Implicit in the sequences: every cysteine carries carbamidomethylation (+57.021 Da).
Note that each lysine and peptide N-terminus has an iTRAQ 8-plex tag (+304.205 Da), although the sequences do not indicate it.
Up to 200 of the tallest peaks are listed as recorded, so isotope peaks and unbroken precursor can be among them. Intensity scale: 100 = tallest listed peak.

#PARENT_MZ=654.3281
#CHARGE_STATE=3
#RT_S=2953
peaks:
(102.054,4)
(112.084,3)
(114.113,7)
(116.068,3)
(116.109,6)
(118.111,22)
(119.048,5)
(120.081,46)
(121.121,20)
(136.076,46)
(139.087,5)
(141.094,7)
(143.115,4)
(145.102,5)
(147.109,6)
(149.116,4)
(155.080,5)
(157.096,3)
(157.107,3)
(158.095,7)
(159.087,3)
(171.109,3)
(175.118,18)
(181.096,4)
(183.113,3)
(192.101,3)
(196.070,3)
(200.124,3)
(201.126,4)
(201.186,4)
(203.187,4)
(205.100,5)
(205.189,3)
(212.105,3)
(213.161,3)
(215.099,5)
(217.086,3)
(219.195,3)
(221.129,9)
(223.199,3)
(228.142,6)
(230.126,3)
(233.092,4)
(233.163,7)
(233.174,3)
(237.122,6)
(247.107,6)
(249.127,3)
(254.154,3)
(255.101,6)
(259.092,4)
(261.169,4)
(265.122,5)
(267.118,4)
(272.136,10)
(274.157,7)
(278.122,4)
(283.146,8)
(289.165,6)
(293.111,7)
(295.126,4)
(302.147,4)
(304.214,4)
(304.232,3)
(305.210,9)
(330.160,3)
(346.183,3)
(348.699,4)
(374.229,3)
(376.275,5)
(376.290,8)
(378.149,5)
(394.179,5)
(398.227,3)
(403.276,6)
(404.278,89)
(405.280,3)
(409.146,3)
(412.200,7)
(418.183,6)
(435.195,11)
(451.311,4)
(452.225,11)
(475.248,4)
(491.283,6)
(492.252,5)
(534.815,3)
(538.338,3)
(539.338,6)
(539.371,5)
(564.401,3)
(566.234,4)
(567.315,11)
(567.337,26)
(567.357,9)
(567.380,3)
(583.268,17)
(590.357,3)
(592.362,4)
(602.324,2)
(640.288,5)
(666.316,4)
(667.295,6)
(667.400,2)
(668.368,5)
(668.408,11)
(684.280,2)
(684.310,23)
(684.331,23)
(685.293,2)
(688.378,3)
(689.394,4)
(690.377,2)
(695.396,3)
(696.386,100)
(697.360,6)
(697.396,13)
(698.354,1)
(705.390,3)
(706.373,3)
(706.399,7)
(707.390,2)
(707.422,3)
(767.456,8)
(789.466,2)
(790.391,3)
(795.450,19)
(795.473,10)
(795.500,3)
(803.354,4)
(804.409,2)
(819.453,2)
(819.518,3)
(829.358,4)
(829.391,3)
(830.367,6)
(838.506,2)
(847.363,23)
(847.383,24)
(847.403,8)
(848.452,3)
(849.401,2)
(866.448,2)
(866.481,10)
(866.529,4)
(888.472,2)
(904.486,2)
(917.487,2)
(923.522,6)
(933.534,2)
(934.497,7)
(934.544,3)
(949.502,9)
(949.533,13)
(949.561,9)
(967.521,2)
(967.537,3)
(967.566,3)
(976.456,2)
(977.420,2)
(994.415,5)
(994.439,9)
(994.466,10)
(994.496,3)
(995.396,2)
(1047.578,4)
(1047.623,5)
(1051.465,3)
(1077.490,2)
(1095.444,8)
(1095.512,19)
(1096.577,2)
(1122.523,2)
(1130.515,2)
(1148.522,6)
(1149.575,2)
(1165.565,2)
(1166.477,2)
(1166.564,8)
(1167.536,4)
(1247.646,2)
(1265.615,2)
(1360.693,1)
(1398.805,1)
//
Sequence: VYEVATFYTMYNR (very high, 99%)
Chemical formula: C84[13C]7H133N20[15N]O25S
Precursor mass error: -4.2 ppm
Share of listed intensity explained: 48%
Backbone bonds with an ion: 12 of 12
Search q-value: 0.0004
Precursor neutral mass: 1959.962 Da
Matched peaks: [(696.386, "b3"), (404.278, "b1"), (136.076, "imm Y"), (567.337, "b2"), (847.383, "y6"), (684.310, "y5"), (118.111, "reporter ion"), (121.121, "reporter ion"), (795.450, "b4"), (1095.512, "y8"), (175.118, "y1"), (583.268, "y4"), (697.396, "b3 isotope"), (949.533, "b6-H2O"), (435.195, "y3-NH3"), (452.225, "y3"), (272.136, "y2-NH3"), (866.481, "b5"), (305.210, "intact tag"), (994.439, "y7"), (767.456, "a4"), (376.290, "a1"), (293.111, "internal YE"), (114.113, "reporter ion"), (158.095, "y1-NH3"), (116.109, "reporter ion"), (667.295, "y5-NH3"), (1148.522, "y9-H2O"), (830.367, "y6-NH3"), (289.165, "y2"), (539.338, "a2"), (566.234, "y4-NH3"), (102.054, "imm E"), (666.316, "y5-H2O"), (829.358, "y6-H2O"), (405.280, "b1 isotope"), (157.107, "y1-H2O"), (967.537, "b6"), (1265.615, "y10"), (977.420, "y7-NH3"), (1096.577, "b7-H2O"), (1077.490, "y8-H2O"), (1360.693, "b9-H2O")]

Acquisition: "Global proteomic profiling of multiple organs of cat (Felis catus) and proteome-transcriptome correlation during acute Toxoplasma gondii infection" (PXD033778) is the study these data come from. Sample species: Felis catus. Conditions of this sample: time: 7 days post-infection. The proteins underwent trypsin digestion. Acquisition was done on TripleTOF 5600.